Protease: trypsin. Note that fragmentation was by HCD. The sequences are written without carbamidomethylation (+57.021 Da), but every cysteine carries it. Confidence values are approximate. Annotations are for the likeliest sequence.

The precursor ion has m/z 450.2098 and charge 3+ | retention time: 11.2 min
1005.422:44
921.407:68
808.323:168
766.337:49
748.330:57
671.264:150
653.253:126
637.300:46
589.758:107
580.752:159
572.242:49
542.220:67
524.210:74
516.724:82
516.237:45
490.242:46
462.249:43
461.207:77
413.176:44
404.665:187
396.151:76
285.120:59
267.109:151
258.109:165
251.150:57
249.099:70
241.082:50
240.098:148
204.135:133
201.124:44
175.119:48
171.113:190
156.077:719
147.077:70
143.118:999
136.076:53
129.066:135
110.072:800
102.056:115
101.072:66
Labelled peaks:
156.077,y1 +H
285.120,y2 +E
413.176,y3 +Q
542.220,y4 +E
671.264,y5 +E
808.323,y6 +H
404.665,y6²⁺
921.407,y7 +L
461.207,y7²⁺
589.758,y9²⁺ +EQ
171.113,b2 +AV
267.109,y2-H2O
396.151,y3-NH3
524.210,y4-H2O
653.253,y5-H2O
516.724,y8-NH3²⁺
580.752,y9-H2O²⁺
143.118,a2
240.098,int EQ-H2O
251.150,int LH
258.109,int EQ
101.072,imm(Q)
102.056,imm(E)
110.072,imm(H)
Candidates:
1) AVEQLHEEQEH	high
Modified residues: none | Theoretical neutral mass: 1347.6055 Da | Bonds covered: 8 of 10 | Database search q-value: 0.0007 | Observed mass: 1347.608 Da | Residues the ladder does not order: A1-V2, E3-Q4